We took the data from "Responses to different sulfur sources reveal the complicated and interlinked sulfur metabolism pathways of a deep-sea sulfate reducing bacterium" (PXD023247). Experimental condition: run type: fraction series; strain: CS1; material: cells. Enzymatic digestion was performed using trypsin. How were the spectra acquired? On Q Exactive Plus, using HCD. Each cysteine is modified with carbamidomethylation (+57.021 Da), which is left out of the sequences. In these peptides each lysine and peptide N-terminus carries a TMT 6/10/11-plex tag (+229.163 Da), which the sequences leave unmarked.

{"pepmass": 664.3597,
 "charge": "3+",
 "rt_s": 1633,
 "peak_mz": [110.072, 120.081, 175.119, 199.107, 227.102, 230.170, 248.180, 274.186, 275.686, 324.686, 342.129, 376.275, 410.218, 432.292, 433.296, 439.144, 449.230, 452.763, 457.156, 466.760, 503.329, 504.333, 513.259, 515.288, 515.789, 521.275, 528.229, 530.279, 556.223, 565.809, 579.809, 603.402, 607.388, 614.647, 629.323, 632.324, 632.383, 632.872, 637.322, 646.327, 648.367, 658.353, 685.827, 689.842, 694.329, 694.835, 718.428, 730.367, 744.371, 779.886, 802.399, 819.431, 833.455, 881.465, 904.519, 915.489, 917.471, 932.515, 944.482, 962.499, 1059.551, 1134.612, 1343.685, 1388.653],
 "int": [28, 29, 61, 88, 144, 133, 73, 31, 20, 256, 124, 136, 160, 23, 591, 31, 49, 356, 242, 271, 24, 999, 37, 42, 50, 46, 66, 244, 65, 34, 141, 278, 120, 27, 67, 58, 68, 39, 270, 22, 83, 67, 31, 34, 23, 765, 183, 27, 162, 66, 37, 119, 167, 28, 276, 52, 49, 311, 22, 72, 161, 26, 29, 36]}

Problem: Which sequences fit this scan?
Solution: RFDGGGIPEDDVAGK
Match confidence: firm, 99%
Other contenders: -

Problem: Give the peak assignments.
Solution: 376.275 [y1+] | 433.296 [y2+] | 504.333 [y3+] | 603.402 [y4+] | 718.428 [y5+] | 833.455 [y6+] | 962.499 [y7+] | 1059.551 [y8+] | 530.279 [y8++] | 648.367 [b3+] | 324.686 [b3++] | 819.431 [b6+] | 410.218 [b6++] | 932.515 [b7+] | 466.760 [b7++] | 515.288 [b8++] | 579.809 [b9++] | 637.322 [b10++] | 1388.653 [b11+] | 694.835 [b11++] | 744.371 [b12++] | 779.886 [b13++] | 944.482 [y7-H2O+] | 521.275 [y8-H2O++] | 802.399 [b6-NH3+] | 915.489 [b7-NH3+] | 685.827 [b11-H2O++] | 904.519 [a7+] | 658.353 [p-H2O+++] | 199.107 [int(PE-CO)] | 227.102 [int(PE)] | 342.129 [int(PED)] | 457.156 [int(PEDD)] | 556.223 [int(PEDDV)] | 120.081 [immonium F] | 230.170 [intact tag] | 515.789 [b8++ isotope]

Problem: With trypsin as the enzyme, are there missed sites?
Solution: No cut occurred after R1, so the count is 1.

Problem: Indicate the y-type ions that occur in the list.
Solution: y1, y2, y3, y4, y5, y6, y7 and y8.